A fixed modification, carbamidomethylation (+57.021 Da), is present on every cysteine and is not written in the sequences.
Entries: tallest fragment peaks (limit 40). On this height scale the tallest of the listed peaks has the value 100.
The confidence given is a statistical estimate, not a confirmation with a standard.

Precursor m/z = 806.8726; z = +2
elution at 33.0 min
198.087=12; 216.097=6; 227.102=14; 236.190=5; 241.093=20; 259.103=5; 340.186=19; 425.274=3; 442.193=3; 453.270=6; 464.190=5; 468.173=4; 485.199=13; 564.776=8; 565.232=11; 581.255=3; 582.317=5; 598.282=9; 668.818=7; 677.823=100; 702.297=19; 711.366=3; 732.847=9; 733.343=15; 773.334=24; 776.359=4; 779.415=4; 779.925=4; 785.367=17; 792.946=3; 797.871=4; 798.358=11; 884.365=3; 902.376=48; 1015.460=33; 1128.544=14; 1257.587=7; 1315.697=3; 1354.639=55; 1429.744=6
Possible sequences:
1. [+43.0058]-SQPELIEAHTCER	0.99
Chemical formula: C65H105N21O25S
Explained intensity: 84%
Backbone bonds with an ion: 8 of 12
Measured neutral mass: 1611.731 Da
Order not fixed by the main ion series: S1-Q2, H9-T10, C11-R13
Fragment annotation: 227.10 = internal-PE; 241.09 = b2-H2O; 259.10 = b2; 340.19 = internal-PEL; 453.27 = internal-PELI; 464.19 = y3; 468.17 = b4-NH3; 485.20 = b4; 564.78 = y9++; 581.26 = b5-NH3; 598.28 = b5; 668.82 = y11-H2O++; 677.82 = y11++; 702.30 = y5; 711.37 = b6; 732.85 = y12-H2O++; 733.34 = y12-NH3++; 773.33 = y6; 797.87 = precursor-H2O++; 798.36 = precursor-NH3++; 884.37 = y7-H2O; 902.38 = y7; 1015.46 = y8; 1128.54 = y9; 1257.59 = y10; 1354.64 = y11

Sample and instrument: Organism of origin: Homo sapiens. Digest: trypsin. Acquired with HCD fragmentation.